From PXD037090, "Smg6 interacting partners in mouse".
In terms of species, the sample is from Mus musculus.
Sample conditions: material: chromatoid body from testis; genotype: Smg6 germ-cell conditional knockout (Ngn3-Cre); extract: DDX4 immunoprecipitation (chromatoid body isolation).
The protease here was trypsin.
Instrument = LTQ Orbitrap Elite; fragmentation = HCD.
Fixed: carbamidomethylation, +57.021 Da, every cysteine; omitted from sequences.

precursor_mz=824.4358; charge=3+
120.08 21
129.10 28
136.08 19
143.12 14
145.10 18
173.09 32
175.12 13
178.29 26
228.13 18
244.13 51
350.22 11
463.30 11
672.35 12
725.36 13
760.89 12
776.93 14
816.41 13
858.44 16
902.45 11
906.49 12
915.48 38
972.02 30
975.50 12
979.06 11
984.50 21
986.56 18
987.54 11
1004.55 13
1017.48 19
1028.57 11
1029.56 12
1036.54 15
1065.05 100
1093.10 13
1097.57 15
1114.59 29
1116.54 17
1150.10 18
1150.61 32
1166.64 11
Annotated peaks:
175.12,y1
986.56,y10
915.48,y17²⁺
972.02,y18²⁺
1036.54,y19²⁺
1065.05,y20²⁺
1114.59,y21²⁺
1150.10,y22²⁺
173.09,b2
244.13,b3
145.10,a2
228.13,int AVG
1150.61,y22²⁺ M+1
What it could be:
1. TAAVGEICEEGLRVLEGLAASGLR (confidence 0.90)
Elemental formula: C104H179N31O36S
Calculated mass: 2470.2850 Da
Precursor error: +0.2 ppm
Explained intensity: 51%
Cleavages seen: 8 of 23
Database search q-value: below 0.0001
From protein: tRNA (guanine(26)-N(2))-dimethyltransferase (Trmt1, Q3TX08)
Position in protein: 142-165
Measured neutral mass: 2470.286 Da
Order not fixed by the main ion series: T1-A2, C8-V14, L15-L23